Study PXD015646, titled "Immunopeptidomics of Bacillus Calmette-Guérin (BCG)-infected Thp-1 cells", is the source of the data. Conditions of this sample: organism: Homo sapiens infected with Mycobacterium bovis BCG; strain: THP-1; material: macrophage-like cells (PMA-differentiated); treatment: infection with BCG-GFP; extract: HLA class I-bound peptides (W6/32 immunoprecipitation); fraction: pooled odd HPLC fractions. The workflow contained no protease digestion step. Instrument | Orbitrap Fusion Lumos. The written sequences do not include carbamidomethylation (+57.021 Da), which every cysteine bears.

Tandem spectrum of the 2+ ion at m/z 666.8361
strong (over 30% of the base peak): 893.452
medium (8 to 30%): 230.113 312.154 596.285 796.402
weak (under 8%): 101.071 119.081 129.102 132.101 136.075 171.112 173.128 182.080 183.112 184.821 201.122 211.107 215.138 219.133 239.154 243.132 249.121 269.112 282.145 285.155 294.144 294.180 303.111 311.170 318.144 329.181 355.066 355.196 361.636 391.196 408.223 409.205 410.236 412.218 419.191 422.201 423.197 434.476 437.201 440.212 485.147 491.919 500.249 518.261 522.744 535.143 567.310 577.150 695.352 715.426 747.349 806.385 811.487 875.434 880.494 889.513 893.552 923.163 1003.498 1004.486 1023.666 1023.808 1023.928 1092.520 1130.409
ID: [-17.0265]-QVTQPTVGMNFK (confidence 99%)
Formula: C59H93N15O18S
Theoretical neutral mass: 1331.6544 Da
Precursor error: +2.5 ppm
Bond coverage: 8 of 11
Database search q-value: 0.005
Precursor neutral mass: 1331.658 Da
Interpreted peaks:
mz,ion
294.180,y2
408.223,y3
596.285,y5
695.352,y6
796.402,y7
893.452,y8
211.107,b2
312.154,b3
440.212,b4
129.102,y1-H2O
391.196,y3-NH3
875.434,y8-H2O
1003.498,y9-H2O
1004.486,y9-NH3
294.144,b3-H2O
422.201,b4-H2O
183.112,a2
412.218,a4
173.128,internal-VT-CO
201.122,internal-VT
230.113,internal-TQ
303.111,internal-GMN
311.170,internal-VTQ-H2O
329.181,internal-VTQ
355.196,internal-PTVG
101.071,imm. Q